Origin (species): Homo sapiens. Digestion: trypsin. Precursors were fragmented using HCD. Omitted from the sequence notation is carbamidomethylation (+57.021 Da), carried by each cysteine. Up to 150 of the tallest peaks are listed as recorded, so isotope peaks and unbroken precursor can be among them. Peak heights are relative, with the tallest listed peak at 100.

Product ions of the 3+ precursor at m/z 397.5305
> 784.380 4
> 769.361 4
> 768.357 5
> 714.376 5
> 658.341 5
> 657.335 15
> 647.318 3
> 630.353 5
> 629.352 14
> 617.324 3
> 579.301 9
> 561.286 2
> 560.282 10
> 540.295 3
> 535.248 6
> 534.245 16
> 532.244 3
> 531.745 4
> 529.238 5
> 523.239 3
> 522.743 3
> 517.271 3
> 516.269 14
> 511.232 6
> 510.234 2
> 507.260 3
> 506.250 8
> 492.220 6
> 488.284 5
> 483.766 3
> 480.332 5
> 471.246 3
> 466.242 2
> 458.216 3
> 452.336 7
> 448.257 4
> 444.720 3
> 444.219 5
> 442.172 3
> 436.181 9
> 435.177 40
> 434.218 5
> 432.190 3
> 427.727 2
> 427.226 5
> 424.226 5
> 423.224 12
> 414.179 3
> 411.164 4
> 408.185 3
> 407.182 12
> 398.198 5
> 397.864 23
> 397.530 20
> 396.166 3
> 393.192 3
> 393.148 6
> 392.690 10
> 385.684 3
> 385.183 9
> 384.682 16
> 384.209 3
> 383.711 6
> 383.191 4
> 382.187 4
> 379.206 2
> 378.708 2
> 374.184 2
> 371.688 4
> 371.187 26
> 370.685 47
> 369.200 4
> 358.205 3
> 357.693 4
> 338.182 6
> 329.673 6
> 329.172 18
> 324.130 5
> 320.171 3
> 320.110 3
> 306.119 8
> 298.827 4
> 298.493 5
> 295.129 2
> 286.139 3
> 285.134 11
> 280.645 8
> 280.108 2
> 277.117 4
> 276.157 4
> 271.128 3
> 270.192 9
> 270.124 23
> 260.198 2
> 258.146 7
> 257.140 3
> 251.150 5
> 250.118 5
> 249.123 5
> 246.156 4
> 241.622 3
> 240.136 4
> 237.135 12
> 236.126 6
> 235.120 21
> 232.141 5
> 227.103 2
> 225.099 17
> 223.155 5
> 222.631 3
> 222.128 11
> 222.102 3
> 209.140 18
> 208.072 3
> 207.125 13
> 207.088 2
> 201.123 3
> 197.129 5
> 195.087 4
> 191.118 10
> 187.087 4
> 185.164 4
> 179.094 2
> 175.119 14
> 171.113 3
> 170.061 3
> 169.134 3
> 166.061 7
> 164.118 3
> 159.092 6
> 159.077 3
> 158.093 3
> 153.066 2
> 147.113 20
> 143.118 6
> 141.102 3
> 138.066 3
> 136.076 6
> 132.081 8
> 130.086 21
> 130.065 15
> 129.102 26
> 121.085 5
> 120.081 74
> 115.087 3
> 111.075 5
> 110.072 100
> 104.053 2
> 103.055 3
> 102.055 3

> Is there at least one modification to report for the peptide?
Yes. To be listed: cyclisation to pyroglutamate on the N-terminus.

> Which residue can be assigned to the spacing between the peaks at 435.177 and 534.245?
Measured gap 99.068 versus residue mass 99.068: a match to valine (V).

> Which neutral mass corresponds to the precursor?
The expression (m/z − 1.00728) × 3 evaluates to 1189.570 Da.

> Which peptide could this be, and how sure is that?
1) [Gln->pyro-Glu]-QWHVPHFEK - almost certain

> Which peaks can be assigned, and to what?
imm. E 102.055
imm. H 110.072
imm. H iso1 111.075
imm. F 120.081
imm. F iso1 121.085
y1-H2O 129.102
y1-NH3 130.086
y1 147.113
imm. W 159.092
internal-VP-CO 169.134
internal-VP 197.129
internal-PH-CO 207.125
internal-HV-CO 209.140
internal-PH 235.120
internal-PH iso1 236.126
internal-HV 237.135
internal-FE-CO 249.123
internal-HF-CO 257.140
y2-H2O 258.146
a2 270.124
a2 iso1 271.128
y2 276.157
internal-FE 277.117
b2-H2O 280.108
y4++ 280.645
internal-HF 285.134
internal-HF iso1 286.139
y7+++ 298.493
y7+++ iso1 298.827
y5++ 329.172
y5++ iso1 329.673
y6++ 378.708
internal-PHF 382.187
b6++ 384.682
b6++ iso1 385.183
b6++ iso2 385.684
internal-HFE-H2O 396.166
precursor+++ 397.530
precursor+++ iso1 397.864
precursor+++ iso2 398.198
a3 407.182
a3 iso1 408.185
internal-HFE 414.179
y3 423.224
y3 iso1 424.226
b3 435.177
b3 iso1 436.181
b7++ 458.216
internal-HVPH 471.246
a4 506.250
internal-PHFE 511.232
b8++ 522.743
b4 534.245
b4 iso1 535.248
y4 560.282
y4 iso1 561.286
y5 657.335
y5 iso1 658.341
b6 768.357
b6 iso1 769.361